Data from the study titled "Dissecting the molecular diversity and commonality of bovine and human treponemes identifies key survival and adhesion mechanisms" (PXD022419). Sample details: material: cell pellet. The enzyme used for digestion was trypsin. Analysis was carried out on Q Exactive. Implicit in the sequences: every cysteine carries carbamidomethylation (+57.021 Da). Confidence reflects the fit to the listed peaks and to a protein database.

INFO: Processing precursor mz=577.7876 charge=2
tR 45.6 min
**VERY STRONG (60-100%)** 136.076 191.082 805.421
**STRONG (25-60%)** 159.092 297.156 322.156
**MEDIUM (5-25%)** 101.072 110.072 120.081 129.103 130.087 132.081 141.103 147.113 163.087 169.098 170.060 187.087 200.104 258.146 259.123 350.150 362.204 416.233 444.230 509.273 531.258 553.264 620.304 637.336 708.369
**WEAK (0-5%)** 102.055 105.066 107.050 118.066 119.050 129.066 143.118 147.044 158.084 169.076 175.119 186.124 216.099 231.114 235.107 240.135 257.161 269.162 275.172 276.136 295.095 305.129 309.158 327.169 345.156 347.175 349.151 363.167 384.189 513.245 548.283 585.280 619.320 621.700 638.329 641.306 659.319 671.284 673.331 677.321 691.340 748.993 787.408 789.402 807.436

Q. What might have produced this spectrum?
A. YWPAQFSQK, 0.99

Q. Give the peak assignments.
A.
101.072 immonium Q
120.081 immonium F
129.103 y1-H2O
130.087 y1-NH3
136.076 immonium Y
141.103 internal PA-CO
147.113 y1
159.092 immonium W
169.098 internal PA
200.104 internal AQ
216.099 internal SQ
235.107 internal FS
257.161 y2-H2O
258.146 y2-NH3
275.172 y2
276.136 internal QF
297.156 internal PAQ
322.156 a2
345.156 internal QFS-H2O
347.175 internal AQF
350.150 b2
362.204 y3
363.167 internal QFS
509.273 y4
531.258 internal PAQFS
619.320 y5-H2O
620.304 y5-NH3
637.336 y5
659.319 internal PAQFSQ
691.340 y6-NH3
708.369 y6
787.408 y7-H2O
805.421 y7

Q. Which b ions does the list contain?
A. b2.